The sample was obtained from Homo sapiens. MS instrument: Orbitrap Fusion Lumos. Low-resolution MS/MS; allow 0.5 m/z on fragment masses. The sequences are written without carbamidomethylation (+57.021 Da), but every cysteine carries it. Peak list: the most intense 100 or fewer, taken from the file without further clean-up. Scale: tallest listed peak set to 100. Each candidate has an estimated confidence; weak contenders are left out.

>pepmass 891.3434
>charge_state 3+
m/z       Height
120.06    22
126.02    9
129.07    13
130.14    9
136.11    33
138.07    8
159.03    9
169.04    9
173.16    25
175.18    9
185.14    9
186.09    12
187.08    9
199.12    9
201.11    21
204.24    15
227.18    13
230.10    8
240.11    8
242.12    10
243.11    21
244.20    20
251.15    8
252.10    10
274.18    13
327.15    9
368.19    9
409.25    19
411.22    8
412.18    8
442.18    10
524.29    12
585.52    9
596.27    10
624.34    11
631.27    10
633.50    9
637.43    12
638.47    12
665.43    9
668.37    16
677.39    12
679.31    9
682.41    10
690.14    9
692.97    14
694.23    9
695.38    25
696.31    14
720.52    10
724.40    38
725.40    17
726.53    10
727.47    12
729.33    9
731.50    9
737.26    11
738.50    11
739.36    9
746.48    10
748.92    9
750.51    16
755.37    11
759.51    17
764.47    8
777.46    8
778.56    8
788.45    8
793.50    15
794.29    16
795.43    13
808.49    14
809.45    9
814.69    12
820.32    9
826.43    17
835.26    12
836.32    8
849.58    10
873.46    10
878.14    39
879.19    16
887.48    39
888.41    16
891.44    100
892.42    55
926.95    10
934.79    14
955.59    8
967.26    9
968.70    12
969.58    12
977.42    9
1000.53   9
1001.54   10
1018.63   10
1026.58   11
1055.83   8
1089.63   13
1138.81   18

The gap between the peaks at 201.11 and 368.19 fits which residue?
Here the gap is 167.08, a match for serine (S) with phosphorylation with its residue mass of 167.00.

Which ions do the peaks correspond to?
175.18 → y(1) +R
409.25 → y(3) +AY
524.29 → y(4) +D
637.43 → y(5) +I
724.40 → y(6) +S
887.48 → y(7) +Y
1000.53 → y(8) +L
692.97 → y(11) 2+ +RDL
750.51 → y(12) 2+ +D
926.95 → y(15) 2+ +GS[+79.9663]E
201.11 → b(2) +AE
368.19 → b(3) +S[+79.9663]
820.32 → b(7)
1018.63 → b(17) 2+
849.58 → y(14)-H3PO4 2+
327.15 → b(4)-H3PO4
442.18 → b(5)-H3PO4
731.50 → b(13)-H3PO4 2+
173.16 → a(2)
136.11 → Y immonium
725.40 → y(6) M+1
888.41 → y(7) M+1

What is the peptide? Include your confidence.
AES[+79.9663]GDS[+79.9663]LGS[+79.9663]EDRDLLYSIDAYR, 99%

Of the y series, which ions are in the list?
y1, y3, y4, y5, y6, y7, y8, y11, y12 and y15.

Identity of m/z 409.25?
m/z: 409.25 | Ion: y(3) | Description: the last 3 residues (AYR), charge 1+

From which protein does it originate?
Anillin (ANLN, Q9NQW6), residues 656 to 677.

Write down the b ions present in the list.
b2, b3, b7 and b17.